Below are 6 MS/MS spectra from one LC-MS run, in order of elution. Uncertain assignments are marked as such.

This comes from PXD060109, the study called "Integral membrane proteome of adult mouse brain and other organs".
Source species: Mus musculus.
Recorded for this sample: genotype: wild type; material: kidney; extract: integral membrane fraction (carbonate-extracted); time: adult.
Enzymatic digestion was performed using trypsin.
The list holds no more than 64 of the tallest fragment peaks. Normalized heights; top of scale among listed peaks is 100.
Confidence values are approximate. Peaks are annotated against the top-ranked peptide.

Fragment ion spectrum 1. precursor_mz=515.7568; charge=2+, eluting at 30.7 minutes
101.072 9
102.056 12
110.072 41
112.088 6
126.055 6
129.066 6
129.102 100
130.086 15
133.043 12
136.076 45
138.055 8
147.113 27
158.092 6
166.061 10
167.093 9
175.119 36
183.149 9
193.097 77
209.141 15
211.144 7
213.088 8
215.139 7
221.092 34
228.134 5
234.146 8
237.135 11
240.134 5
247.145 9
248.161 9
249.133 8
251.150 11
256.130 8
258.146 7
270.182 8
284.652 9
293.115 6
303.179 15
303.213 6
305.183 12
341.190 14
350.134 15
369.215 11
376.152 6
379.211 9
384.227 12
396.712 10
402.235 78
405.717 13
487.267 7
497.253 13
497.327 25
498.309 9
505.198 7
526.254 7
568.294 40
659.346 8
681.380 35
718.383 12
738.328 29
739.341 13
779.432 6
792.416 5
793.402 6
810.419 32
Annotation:
- 175.119: y1
- 303.179: y2
- 497.253: y3
- 568.294: y4
- 284.652: y4 2+
- 681.380: y5
- 341.190: y5 2+
- 810.419: y6
- 405.717: y6 2+
- 221.092: b2
- 350.134: b3
- 158.092: y1-NH3
- 792.416: y6-H2O
- 793.402: y6-NH3
- 396.712: y6-H2O 2+
- 193.097: a2
- 293.115: internal YE
- 379.211: internal LAH[+57.0215]
- 101.072: imm Q
- 102.056: imm E
- 110.072: imm H
- 112.088: imm R-NH3
- 136.076: imm Y
Proposed peptide: GYELAH[+57.0215]QR [90%]
Residues whose order the peaks leave open: G1-Y2

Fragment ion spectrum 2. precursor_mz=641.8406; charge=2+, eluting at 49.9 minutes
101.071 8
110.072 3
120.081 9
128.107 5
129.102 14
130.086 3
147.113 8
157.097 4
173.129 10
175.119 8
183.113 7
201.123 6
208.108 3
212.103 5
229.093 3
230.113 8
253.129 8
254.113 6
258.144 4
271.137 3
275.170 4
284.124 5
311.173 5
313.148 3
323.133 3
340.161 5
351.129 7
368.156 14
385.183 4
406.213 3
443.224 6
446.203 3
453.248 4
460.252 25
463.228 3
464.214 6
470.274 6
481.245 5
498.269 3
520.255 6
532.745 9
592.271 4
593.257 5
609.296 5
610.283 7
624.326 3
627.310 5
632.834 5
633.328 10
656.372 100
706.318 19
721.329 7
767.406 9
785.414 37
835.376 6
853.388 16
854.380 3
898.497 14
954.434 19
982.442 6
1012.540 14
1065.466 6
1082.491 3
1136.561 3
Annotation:
- 175.119: y1
- 460.252: y4
- 656.372: y6
- 785.414: y7
- 898.497: y8
- 1012.540: y9
- 157.097: b1
- 271.137: b2
- 385.183: b3
- 498.269: b4
- 627.310: b5
- 443.224: y4-NH3
- 767.406: y7-H2O
- 253.129: b2-H2O
- 254.113: b2-NH3
- 368.156: b3-NH3
- 481.245: b4-NH3
- 609.296: b5-H2O
- 610.283: b5-NH3
- 129.102: a1
- 470.274: a4
- 632.834: precursor-H2O 2+
- 633.328: precursor-NH3 2+
- 229.093: internal NN
Proposed peptide: [+27.9949]-KNNLEPVPSTR [60%]; or K[+27.9949]NNLEPVPSTR [10%]
Positional isomers that this scan does not fully resolve.

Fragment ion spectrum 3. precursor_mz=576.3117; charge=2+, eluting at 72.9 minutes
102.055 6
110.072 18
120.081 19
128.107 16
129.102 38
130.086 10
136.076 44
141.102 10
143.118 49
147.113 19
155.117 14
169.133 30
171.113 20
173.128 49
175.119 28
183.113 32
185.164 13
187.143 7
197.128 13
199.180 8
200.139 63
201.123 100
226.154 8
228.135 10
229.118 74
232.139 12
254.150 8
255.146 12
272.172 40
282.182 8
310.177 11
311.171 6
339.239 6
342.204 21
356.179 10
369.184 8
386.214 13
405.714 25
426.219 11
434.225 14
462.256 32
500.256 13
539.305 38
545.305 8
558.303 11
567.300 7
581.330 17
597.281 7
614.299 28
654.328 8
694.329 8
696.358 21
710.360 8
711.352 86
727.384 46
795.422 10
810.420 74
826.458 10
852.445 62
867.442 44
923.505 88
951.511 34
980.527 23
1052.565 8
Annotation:
- 175.119: y1
- 232.139: y2
- 426.219: y3
- 539.305: y4
- 654.328: y5
- 711.352: y6
- 356.179: y6 2+
- 810.420: y7
- 405.714: y7 2+
- 923.505: y8
- 462.256: y8 2+
- 229.118: b2
- 342.204: b3
- 694.329: y6-NH3
- 201.123: a2
- 567.300: precursor-H2O 2+
- 110.072: imm H
Proposed peptide: DLLVGDLH[+57.0215]GR [90%]
Residues whose order the peaks leave open: D1-L2

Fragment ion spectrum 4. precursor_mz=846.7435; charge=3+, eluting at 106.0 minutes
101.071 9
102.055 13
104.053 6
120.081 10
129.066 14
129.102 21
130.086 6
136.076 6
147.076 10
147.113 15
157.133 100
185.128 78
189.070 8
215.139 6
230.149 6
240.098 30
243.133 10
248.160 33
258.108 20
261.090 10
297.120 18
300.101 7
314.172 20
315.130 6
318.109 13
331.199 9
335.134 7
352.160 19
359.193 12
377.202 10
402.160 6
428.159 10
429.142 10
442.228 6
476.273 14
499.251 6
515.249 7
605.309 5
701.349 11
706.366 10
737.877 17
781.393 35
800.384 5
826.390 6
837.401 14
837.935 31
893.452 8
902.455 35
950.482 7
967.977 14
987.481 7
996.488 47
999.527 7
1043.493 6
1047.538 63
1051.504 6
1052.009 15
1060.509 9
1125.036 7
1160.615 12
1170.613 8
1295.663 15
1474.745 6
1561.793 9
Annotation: -
Proposed peptide: not identified

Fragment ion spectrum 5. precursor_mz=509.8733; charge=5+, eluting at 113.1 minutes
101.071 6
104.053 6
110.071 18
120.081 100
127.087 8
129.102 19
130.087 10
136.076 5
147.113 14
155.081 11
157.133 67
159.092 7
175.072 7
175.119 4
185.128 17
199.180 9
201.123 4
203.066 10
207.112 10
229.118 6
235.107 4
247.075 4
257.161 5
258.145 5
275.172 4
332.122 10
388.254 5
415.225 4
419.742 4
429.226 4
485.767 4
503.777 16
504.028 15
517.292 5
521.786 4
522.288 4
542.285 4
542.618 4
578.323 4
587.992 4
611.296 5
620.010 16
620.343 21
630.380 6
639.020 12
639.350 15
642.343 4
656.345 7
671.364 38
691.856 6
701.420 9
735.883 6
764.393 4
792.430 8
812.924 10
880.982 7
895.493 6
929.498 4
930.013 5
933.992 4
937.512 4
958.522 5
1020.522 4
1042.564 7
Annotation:
- 147.113: y1
- 275.172: y2
- 388.254: y3
- 517.292: y4
- 630.380: y5
- 701.420: y6
- 419.742: y7 2+
- 895.493: y8
- 1042.564: y9
- 521.786: y9 2+
- 578.323: y10 2+
- 671.364: y11 2+
- 880.982: y14 2+
- 929.498: y15 2+
- 620.010: y15 3+
- 639.020: y16 3+
- 185.128: b2
- 129.102: y1-H2O
- 130.087: y1-NH3
- 257.161: y2-H2O
- 258.145: y2-NH3
- 157.133: a2
- 127.087: internal PG-CO
- 155.081: internal PG
- 175.072: internal DS-CO
- 201.123: internal LD-CO
- 203.066: internal DS
- 207.112: internal SF-CO
- 229.118: internal LD
- 235.107: internal SF
- 101.071: imm Q
- 110.071: imm H
- 120.081: imm F
- 159.092: imm W
- 522.288: y9 2+ isotope
- 620.343: y15 3+ isotope
- 639.350: y16 3+ isotope
Proposed peptide: ALDSFPGPPKH[+57.0215]WLFGHALEIQK [45%]; or ALDSFPGPPK[+57.0215]HWLFGHALEIQK [25%]
Positional isomers that this scan does not fully resolve.

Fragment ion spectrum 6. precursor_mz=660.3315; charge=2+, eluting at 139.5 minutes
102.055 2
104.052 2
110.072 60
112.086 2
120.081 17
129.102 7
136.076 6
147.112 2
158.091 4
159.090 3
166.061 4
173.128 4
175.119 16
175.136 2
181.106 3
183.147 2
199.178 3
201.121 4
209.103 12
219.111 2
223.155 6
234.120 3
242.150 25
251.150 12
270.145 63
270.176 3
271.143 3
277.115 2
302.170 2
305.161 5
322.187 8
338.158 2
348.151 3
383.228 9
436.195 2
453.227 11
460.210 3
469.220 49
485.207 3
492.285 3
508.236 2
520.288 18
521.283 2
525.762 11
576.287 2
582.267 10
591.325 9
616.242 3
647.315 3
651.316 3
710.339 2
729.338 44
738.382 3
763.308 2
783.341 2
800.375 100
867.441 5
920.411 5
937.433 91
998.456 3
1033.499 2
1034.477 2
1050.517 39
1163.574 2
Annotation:
- 175.119: y1
- 322.187: y2
- 453.227: y3
- 582.267: y4
- 729.338: y5
- 800.375: y6
- 937.433: y7
- 469.220: y7 2+
- 1050.517: y8
- 525.762: y8 2+
- 270.145: b3
- 383.228: b4
- 520.288: b5
- 591.325: b6
- 867.441: b8
- 158.091: y1-NH3
- 305.161: y2-NH3
- 783.341: y6-NH3
- 920.411: y7-NH3
- 460.210: y7-H2O 2+
- 1033.499: y8-NH3
- 242.150: a3
- 181.106: internal HA-CO
- 209.103: internal HA
- 219.111: internal AF
- 223.155: internal LH-CO
- 251.150: internal LH
- 102.055: imm E
- 104.052: imm M
- 110.072: imm H
- 112.086: imm R-NH3
- 120.081: imm F
Proposed peptide: [+27.9949]-GAILHAFEMFR [85%]
Residues whose order the peaks leave open: G1-I3